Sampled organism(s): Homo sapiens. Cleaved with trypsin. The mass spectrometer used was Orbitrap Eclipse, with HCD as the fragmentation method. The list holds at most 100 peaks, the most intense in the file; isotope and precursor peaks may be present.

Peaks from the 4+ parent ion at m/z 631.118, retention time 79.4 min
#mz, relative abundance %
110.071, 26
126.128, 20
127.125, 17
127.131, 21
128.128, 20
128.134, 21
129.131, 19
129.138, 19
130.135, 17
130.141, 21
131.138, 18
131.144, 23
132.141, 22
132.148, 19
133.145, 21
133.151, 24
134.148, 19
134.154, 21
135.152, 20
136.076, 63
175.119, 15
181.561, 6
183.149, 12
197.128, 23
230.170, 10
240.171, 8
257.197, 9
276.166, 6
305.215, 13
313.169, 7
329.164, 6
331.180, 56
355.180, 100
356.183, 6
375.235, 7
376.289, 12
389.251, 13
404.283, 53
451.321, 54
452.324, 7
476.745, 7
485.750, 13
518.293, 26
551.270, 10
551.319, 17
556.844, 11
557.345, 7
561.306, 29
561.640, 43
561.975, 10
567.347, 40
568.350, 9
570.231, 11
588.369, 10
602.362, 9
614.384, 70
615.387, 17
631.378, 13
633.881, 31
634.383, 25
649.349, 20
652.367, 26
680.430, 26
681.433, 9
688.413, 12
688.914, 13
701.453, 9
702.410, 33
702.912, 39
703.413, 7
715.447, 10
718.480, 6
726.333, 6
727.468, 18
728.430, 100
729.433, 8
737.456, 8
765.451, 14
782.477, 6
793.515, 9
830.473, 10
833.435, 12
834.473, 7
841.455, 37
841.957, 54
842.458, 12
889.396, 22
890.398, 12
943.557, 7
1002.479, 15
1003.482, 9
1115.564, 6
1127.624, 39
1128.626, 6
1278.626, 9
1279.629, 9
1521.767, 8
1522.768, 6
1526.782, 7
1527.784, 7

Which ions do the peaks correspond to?
- y1, 451.321
- y2, 614.384
- y3, 727.468
- b1, 404.283
- b2, 567.347
- b3, 680.430
- b4, 793.515
- b6^2+, 556.844
- b8^2+, 633.881
- b9^2+, 702.410
- b11^2+, 841.455
- b11^3+, 561.306
- a1, 376.289
- int(PGHYD), 570.231
- H immonium, 110.071
- Y immonium, 136.076
- cleaved tag, 305.215
- reporter, 126.128
- reporter, 127.125
- reporter, 127.131
- reporter, 128.128
- reporter, 128.134
- reporter, 129.131
- reporter, 129.138
- reporter, 130.135
- reporter, 130.141
- reporter, 131.138
- reporter, 131.144
- reporter, 132.141
- reporter, 132.148
- reporter, 133.145
- reporter, 133.151
- reporter, 134.148
- reporter, 134.154
- reporter, 135.152
- y1 iso1, 452.324
- b6^2+ iso1, 557.345
- b11^3+ iso1, 561.640
- b11^3+ iso2, 561.975
- b2 iso1, 568.350
- y2 iso1, 615.387
- b8^2+ iso1, 634.383
- b3 iso1, 681.433
- b9^2+ iso1, 702.912
- b9^2+ iso2, 703.413
- b11^2+ iso1, 841.957
- b11^2+ iso2, 842.458

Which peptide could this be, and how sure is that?
[+304.2071]-VYLLYRPGHYDILYK[+304.2071]
Certainty: 99%
Other possibilities: none in contention

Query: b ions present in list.
b1, b2, b3, b4, b6, b8, b9 and b11.

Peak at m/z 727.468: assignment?
m/z 727.468 is labelled y3, which refers to the last 3 residues (LYK), charge 1+.